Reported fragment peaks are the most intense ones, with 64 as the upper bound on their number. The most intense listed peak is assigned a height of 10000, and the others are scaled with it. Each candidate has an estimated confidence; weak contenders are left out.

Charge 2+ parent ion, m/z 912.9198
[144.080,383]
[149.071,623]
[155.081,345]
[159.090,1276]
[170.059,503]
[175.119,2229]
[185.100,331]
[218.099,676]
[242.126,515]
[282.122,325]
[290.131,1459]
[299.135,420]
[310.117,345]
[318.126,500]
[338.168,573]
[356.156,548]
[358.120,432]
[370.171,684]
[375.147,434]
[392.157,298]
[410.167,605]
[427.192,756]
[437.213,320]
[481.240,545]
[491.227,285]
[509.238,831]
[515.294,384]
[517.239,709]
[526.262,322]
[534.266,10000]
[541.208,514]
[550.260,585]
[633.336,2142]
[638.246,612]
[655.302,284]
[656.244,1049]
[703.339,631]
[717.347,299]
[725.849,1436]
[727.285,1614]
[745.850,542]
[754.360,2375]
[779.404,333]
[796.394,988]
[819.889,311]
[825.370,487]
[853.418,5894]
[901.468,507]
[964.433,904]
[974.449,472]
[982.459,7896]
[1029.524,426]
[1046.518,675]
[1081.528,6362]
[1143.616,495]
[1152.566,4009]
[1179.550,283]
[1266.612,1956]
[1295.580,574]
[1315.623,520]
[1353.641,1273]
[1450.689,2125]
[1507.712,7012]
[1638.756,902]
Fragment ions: 175.119 = y1 +R, 437.213 = y3 +FD, 534.266 = y4 +P, 633.336 = y5 +V, 796.394 = y6 +Y, 853.418 = y7 +G, 982.459 = y8 +E, 1081.528 = y9 +V, 1152.566 = y10 +A, 1266.612 = y11 +N, 1353.641 = y12 +S, 1450.689 = y13 +P, 725.849 = y13++, 1507.712 = y14 +G, 754.360 = y14++, 1638.756 = y15 +M, 819.889 = y15++, 318.126 = b2 +WM, 375.147 = b3 +G, 517.239 = y4-NH3, 745.850 = y14-NH3++, 656.244 = b6-NH3, 727.285 = b7-NH3, 825.370 = b8-H2O, 290.131 = a2, 155.081 = GP internal, 299.135 = PSN internal, 356.156 = GPSN internal, 370.171 = PSNA internal, 159.090 = W immonium
Candidate: WMGPSNAVEGYVPFDR (firm, 99%)
PTMs: none; Theoretical neutral mass: 1823.8301 Da; Intensity explained: 80%; Backbone bonds with an ion: 14 of 15; Precursor neutral mass: 1823.825 Da

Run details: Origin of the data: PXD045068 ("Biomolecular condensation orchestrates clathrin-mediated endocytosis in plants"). The sample was prepared from Arabidopsis thaliana. Sample conditions: strain: PSB-D; material: cell suspension culture. Cleavage enzyme: trypsin. Source instrument: Q Exactive.